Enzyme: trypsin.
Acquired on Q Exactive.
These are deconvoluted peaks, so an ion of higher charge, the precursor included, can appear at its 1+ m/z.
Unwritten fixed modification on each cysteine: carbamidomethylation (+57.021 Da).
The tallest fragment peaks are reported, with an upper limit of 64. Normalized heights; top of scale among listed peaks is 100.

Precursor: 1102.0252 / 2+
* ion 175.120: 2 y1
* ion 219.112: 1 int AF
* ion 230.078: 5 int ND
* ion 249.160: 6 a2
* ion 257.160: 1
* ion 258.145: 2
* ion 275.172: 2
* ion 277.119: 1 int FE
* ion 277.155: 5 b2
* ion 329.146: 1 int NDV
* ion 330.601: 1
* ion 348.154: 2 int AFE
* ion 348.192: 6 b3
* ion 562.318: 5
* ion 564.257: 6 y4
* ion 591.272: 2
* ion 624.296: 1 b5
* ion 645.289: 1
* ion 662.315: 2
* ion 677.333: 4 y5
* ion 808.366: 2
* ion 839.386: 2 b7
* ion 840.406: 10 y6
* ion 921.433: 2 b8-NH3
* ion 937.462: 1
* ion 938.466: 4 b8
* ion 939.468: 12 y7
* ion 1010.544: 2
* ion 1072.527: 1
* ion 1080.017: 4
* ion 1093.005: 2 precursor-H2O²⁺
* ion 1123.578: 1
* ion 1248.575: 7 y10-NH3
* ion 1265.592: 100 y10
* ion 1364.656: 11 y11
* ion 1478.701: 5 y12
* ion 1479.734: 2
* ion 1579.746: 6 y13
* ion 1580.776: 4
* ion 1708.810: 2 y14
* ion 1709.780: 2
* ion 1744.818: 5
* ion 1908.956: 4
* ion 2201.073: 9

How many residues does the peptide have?
The peptide is 18 residues long.

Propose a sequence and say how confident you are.
YIAFETNVPNDVYICTQR
Match probability: 99%
Alternatives: none